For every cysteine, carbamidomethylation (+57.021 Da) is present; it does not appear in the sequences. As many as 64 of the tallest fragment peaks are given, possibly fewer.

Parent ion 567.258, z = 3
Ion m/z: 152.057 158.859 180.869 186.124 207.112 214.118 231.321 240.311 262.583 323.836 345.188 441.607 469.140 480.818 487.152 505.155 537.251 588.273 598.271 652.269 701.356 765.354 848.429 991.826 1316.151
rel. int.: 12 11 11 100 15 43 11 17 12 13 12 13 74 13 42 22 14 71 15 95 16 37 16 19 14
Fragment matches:
186.124,a2
214.118,b2
345.188,y3-CH4SO
537.251,y4
588.273,y5-CH4SO
652.269,y5
701.356,y6-CH4SO
765.354,y6
848.429,y7-CH4SO
Proposed peptides: {"NVESEAASFLDQM[Oxidation]SR": "highly likely, 90%"}
Chemical formula: C69H110N20O28S
Monoisotopic mass: 1698.7519 Da
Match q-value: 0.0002
Measured neutral mass: 1698.752 Da
Residues whose order the peaks leave open: N1-V2, E3-F9, Q12-R15

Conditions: The sample comes from Caenorhabditis elegans. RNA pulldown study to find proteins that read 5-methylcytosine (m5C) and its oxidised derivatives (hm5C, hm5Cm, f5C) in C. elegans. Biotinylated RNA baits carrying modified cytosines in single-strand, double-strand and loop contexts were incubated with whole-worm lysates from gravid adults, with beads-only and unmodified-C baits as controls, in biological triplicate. Conditions of this sample: material: whole worm lysate, RNA bait pulldown; time: gravid adult; medium: NGM plates with E. coli HB101. Digested with trypsin. Data acquired on Q Exactive. Where isotope peaks gave a fragment's charge, it was converted to its singly charged m/z.